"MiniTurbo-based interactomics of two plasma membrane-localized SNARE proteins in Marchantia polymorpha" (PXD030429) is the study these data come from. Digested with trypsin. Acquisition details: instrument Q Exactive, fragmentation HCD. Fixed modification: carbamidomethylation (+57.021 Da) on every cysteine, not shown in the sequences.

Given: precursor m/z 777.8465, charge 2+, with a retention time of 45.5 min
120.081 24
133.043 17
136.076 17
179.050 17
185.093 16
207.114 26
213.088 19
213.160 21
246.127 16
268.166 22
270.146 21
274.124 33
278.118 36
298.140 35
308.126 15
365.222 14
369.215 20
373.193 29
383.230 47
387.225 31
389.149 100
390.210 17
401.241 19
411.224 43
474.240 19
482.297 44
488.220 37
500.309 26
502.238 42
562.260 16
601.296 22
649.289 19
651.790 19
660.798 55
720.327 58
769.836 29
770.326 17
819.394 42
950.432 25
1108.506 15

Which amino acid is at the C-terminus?
Arginine, i.e. R.

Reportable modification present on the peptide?
No, nothing to report.

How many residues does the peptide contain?
15 amino acid residues.

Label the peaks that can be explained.
390.210 is y3 +QSR; 562.260 is y5 +GD; 649.289 is y6 +S; 720.327 is y7 +A; 819.394 is y8 +V; 950.432 is y9 +M; 1108.506 is y11 +GT; 660.798 is y13++ +PD; 651.790 is y13-H2O++; 207.114 is a2; 120.081 is F immonium

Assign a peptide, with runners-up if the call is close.
FSPDGTMVASGDQSR [99%]

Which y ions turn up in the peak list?
y3, y5, y6, y7, y8, y9, y11 and y13.